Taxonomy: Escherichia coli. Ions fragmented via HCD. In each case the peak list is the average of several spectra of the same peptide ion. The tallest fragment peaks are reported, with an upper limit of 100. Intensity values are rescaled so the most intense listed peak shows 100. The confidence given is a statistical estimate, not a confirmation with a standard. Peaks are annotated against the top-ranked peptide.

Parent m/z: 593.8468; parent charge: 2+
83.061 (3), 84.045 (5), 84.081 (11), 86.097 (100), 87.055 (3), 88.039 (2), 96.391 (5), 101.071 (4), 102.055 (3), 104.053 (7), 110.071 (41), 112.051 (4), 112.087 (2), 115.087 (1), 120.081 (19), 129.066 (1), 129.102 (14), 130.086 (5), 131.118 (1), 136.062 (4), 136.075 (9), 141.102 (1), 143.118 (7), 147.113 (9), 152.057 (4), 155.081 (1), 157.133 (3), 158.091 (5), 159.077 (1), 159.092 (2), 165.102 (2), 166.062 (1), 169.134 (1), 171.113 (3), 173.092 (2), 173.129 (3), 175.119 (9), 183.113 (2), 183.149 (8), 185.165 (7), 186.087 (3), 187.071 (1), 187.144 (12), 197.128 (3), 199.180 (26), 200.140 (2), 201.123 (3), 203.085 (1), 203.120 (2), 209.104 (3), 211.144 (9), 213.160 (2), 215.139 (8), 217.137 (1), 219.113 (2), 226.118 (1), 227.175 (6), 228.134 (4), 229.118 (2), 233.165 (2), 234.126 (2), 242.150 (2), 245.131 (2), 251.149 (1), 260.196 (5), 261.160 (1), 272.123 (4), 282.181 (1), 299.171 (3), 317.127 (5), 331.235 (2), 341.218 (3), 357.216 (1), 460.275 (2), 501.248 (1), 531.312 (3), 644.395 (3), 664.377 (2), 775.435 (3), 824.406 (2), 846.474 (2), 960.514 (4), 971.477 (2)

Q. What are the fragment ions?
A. y1 +K 147.113; y2 +I 260.196; y3 +A 331.235; y4 +E 460.275; y5 +A 531.312; y6 +L 644.395; y7 +M 775.435; y8 +A 846.474; y9 +N 960.514; b2 +LI 227.175; b3 +N 341.218; y1-H2O 129.102; y1-NH3 130.086; a2 199.180; AEA internal 272.123; INA internal 299.171; NAM internal 317.127; immonium E-H2O 84.045; immonium K-NH3 84.081; immonium L/I 86.097; immonium N 87.055; immonium E 102.055; immonium M 104.053

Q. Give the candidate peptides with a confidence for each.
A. LINAMLAEAIK
How sure: 99%

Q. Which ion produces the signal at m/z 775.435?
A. m/z 775.435 corresponds to y7, i.e. the last 7 residues (MLAEAIK), charge 1+.

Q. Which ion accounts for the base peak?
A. For m/z 86.097, the assignment is immonium L/I: the immonium ion of leucine or isoleucine.